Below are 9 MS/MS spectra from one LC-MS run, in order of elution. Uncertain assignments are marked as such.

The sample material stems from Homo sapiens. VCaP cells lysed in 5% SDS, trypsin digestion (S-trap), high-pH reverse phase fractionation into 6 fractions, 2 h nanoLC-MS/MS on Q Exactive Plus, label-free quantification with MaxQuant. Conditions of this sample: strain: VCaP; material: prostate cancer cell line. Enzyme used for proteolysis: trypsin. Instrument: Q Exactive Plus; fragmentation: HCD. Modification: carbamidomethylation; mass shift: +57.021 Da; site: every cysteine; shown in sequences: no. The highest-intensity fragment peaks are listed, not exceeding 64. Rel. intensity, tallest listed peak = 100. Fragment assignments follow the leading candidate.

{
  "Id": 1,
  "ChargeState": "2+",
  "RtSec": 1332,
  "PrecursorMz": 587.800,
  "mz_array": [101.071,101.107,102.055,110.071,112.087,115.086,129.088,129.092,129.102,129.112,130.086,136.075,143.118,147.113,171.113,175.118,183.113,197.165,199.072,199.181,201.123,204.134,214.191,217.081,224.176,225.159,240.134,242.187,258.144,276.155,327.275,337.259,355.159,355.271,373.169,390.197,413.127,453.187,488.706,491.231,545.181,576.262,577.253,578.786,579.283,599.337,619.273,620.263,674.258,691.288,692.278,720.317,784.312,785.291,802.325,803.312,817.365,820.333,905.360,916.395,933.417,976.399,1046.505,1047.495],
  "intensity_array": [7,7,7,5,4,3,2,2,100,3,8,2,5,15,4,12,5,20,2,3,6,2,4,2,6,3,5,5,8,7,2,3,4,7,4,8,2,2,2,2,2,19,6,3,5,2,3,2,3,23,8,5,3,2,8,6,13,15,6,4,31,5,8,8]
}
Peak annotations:
147.113	y1+
276.155	y2+
390.197	y3+
576.262	y5+
691.288	y6+
820.333	y7+
933.417	y8+
1046.505	y9+
242.187	b2+
355.271	b3+
599.337	b5+
129.102	y1-H2O+
130.086	y1-NH3+
258.144	y2-H2O+
373.169	y3-NH3+
674.258	y6-NH3+
802.325	y7-H2O+
803.312	y7-NH3+
916.395	y8-NH3+
224.176	b2-H2O+
225.159	b2-NH3+
337.259	b3-H2O+
101.107	a1+
214.191	a2+
327.275	a3+
579.283	precursor-NH3++
102.055	imm(E)
Candidates, best first:
- KIIEN(deam)GENEK, probability 99%
Molecular formula: C49H83N13O20 | Taxon: Homo sapiens | Measured neutral mass: 1173.585 Da

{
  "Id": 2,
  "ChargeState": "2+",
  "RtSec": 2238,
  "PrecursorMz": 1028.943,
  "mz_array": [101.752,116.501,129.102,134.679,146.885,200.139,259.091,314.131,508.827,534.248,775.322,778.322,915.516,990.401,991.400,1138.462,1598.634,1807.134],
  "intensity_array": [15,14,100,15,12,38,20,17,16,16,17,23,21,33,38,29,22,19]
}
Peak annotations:
534.248	y4+
778.322	y6+
990.401	y8+
259.091	b2+
991.400	y8+ 13C
Candidates, best first:
- EEAKTETEFPDEDEETR with an M+2 precursor, probability 90%
Molecular formula: C84H127N21O39 | Taxon: Homo sapiens | Measured neutral mass: 2055.871 Da (M+2 peak)

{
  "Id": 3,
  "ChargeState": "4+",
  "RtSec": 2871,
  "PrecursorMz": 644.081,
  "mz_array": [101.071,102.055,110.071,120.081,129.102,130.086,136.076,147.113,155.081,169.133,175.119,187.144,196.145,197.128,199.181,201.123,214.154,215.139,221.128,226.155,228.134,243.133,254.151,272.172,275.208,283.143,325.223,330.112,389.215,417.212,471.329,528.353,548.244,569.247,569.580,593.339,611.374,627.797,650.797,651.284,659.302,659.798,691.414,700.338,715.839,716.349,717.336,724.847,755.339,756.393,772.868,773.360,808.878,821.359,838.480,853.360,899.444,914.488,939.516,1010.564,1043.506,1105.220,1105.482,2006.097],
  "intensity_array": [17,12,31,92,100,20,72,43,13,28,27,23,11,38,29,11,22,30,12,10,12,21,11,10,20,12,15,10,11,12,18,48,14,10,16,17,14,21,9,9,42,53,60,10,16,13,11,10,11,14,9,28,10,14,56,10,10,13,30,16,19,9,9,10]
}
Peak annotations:
147.113	y1+
275.208	y2+
471.329	y4+
528.353	y5+
691.414	y6+
838.480	y7+
939.516	y8+
1010.564	y9+
724.847	b13++
129.102	y1-H2O+
130.086	y1-NH3+
659.302	b12-H2O++
659.798	b12-NH3++
715.839	b13-H2O++
716.349	b13-NH3++
772.868	b14-H2O++
773.360	b14-NH3++
808.878	b15-NH3++
101.071	a1+
214.154	a2+
155.081	internal-GP
169.133	internal-PV-CO
187.144	internal-LT-CO
197.128	internal-PV
215.139	internal-LT
228.134	internal-LN
254.151	internal-GPV
325.223	internal-PVK
417.212	internal-YGPV
110.071	imm(H)
120.081	imm(F)
136.076	imm(Y)
Candidates, best first:
- QLTLQHHM(ox)GSADLNATFYGPVKK with an M+1 precursor, probability 85%
- other, probability 15%
Molecular formula: C114H178N32O34S | Taxon: Homo sapiens | Measured neutral mass: 2572.295 Da (M+1 peak)

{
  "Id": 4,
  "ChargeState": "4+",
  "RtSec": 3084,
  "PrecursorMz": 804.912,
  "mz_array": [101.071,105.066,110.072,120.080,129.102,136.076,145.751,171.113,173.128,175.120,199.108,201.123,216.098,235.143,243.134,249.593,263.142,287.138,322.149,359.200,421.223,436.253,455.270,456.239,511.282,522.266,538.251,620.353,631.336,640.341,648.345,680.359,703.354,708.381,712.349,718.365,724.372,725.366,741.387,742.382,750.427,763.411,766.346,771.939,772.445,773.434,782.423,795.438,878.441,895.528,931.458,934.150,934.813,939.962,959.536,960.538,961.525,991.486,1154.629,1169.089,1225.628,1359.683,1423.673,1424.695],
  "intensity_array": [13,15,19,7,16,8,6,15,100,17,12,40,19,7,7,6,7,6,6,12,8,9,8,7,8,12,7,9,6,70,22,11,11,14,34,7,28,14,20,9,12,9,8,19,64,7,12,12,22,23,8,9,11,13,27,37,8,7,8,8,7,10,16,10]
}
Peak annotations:
175.120	y1+
359.200	y3+
640.341	y6+
741.387	y7+
878.441	y8+
1423.673	y13+
712.349	y13++
939.962	y18++
201.123	b2+
1169.089	b23++
263.142	y5-H2O++
724.372	y7-NH3+
703.354	y13-H2O++
931.458	y18-NH3++
173.128	a2+
171.113	internal-TP-CO
199.108	internal-TP
216.098	internal-SQ
322.149	internal-PSH
522.266	internal-PSHVT
101.071	imm(Q)
110.072	imm(H)
Candidates, best first:
- SLSQGTQLPSHVTPTTGVPTM(ox)SLHTPPSPSR with an M+2 precursor, probability 90%
Molecular formula: C137H224N40O47S | Taxon: Homo sapiens | Measured neutral mass: 3215.619 Da (M+2 peak)

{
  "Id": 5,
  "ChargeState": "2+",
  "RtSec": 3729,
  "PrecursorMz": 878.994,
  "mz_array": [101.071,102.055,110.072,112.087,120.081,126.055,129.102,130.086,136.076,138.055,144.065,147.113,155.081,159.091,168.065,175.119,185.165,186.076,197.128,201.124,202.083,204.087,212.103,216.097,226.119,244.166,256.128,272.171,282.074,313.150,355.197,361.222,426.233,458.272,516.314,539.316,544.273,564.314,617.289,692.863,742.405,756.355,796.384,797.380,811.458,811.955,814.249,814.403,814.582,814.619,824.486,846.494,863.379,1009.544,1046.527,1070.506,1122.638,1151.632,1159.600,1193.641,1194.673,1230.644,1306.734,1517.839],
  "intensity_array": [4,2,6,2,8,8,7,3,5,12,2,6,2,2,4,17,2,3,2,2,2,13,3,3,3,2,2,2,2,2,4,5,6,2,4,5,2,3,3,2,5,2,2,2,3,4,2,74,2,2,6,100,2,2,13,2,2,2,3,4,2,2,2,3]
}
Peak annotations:
175.119	y1+
516.314	y4+
742.405	y6+
1009.544	y8-NH3+
1122.638	y9-NH3+
1193.641	y10-NH3+
1306.734	y11-NH3+
155.081	b2-H2O+
256.128	b3-CH4SO+
846.494	precursor-CH4SO++
101.071	imm(Q)
102.055	imm(E)
112.087	imm(R-NH3)
Candidates, best first:
- TAM(ox)LLALQRPELVER with an M+1 precursor, probability 60%
- other, probability 40%
Measured neutral mass: 1755.973 Da (M+1 peak)

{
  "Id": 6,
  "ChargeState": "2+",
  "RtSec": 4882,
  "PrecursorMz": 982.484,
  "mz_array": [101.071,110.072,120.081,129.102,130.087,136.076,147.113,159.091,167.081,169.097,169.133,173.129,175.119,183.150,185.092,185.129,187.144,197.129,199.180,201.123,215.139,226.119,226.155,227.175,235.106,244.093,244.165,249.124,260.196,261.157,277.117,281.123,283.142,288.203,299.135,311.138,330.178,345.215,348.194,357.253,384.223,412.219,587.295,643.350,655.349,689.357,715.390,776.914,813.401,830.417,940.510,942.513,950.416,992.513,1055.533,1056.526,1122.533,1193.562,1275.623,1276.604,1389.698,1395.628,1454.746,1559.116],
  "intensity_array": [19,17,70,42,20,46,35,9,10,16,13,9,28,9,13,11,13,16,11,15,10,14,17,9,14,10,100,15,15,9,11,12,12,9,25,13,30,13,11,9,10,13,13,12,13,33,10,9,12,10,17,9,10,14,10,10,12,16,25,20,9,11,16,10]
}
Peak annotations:
147.113	y1+
244.165	y2+
357.253	y3+
587.295	y5+
715.390	y6+
830.417	y7+
1122.533	y9+
1193.562	y10+
235.106	b2+
348.194	b3+
129.102	y1-H2O+
130.087	y1-NH3+
226.155	y2-H2O+
813.401	y7-NH3+
330.178	b3-H2O+
120.081	imm(F)
136.076	imm(Y)
Candidates, best first:
- FSLYFLAYEDKN(deam)DIPK, probability 95%
Molecular formula: C94H134N18O28 | Taxon: Homo sapiens | Measured neutral mass: 1962.953 Da

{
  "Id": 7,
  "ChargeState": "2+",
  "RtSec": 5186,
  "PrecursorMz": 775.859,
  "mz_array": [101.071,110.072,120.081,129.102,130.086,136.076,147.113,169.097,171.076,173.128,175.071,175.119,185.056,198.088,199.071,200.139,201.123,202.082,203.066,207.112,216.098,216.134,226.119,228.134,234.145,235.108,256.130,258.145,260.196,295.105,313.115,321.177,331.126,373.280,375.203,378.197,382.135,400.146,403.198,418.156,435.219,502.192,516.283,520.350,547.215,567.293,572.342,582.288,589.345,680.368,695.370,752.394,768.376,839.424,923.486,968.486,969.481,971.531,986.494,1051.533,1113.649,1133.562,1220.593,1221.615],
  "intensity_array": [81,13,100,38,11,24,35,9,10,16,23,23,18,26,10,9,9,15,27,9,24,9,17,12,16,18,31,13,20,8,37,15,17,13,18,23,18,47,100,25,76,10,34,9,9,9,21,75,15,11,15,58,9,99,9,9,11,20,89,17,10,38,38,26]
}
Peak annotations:
147.113	y1+
234.145	y2+
321.177	y3+
378.197	y4+
435.219	y5+
582.288	y6+
695.370	y7+
752.394	y8+
839.424	y9+
986.494	y10+
1133.562	y11+
1220.593	y12+
203.066	b2+
331.126	b3+
418.156	b4+
129.102	y1-H2O+
130.086	y1-NH3+
216.134	y2-H2O+
968.486	y10-H2O+
185.056	b2-H2O+
313.115	b3-H2O+
400.146	b4-H2O+
547.215	b5-H2O+
175.071	a2+
198.088	internal-SQ-H2O
202.082	internal-GGS
207.112	internal-SF-CO
216.098	internal-SQ
235.108	internal-SF
258.145	internal-SGL
375.203	internal-GLFG
101.071	imm(Q)
120.081	imm(F)
Candidates, best first:
- N(deam)SQSFFSGLFGGSSK, probability 98%
Molecular formula: C69H99N17O24 | Taxon: Homo sapiens | Measured neutral mass: 1549.703 Da

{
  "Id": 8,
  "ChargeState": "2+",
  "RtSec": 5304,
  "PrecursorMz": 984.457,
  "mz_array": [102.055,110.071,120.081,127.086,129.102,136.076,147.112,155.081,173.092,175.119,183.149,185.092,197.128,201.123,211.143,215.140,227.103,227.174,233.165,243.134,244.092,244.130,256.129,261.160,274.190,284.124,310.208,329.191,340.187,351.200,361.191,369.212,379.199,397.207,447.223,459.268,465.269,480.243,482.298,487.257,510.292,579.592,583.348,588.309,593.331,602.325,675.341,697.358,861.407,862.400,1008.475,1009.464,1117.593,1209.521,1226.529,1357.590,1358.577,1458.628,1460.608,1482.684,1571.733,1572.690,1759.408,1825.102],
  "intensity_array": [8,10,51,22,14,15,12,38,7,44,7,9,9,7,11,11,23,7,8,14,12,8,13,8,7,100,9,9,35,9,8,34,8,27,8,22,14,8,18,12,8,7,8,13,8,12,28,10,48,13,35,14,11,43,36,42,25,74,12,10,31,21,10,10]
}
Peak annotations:
175.119	y1+
274.190	y2+
459.268	y4+
588.309	y5+
675.341	y6+
861.407	y8+
1008.475	y9+
1357.590	y11+
1458.628	y12+
155.081	b2+
284.124	b3+
397.207	b4+
510.292	b5+
1209.521	y10-NH3+
379.199	b4-H2O+
593.331	b6-H2O+
127.086	a2+
256.129	a3+
369.212	a4+
482.298	a5+
197.128	internal-LT-H2O
215.140	internal-LT
227.103	internal-PE
227.174	internal-LL
243.134	internal-EL
340.187	internal-PEL
102.055	imm(E)
120.081	imm(F)
Candidates, best first:
- GPELLTMW(diox)FGESEANVR, probability 90%
Molecular formula: C86H130N22O29S | Taxon: Homo sapiens | Measured neutral mass: 1966.899 Da

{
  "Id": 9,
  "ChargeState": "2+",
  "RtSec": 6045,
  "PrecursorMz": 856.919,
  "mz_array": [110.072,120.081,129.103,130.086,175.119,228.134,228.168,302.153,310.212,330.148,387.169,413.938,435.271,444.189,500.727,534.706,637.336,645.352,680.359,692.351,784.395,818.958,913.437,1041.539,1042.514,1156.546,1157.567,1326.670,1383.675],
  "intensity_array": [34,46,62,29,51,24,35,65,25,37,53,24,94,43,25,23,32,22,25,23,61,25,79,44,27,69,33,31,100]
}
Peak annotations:
175.119	y1+
435.271	y3+
637.336	y5+
784.395	y6+
913.437	y7+
1041.539	y8+
1156.546	y9+
1326.670	y11+
1383.675	y12+
692.351	y12++
330.148	b3+
387.169	b4+
444.189	b5+
302.153	a3+
228.134	internal-GIG
120.081	imm(F)
Candidates, best first:
- (fo)-MGIGGLDKEFSDIFR, probability 90%
Molecular formula: C76H117N19O24S | Taxon: Homo sapiens | Measured neutral mass: 1711.823 Da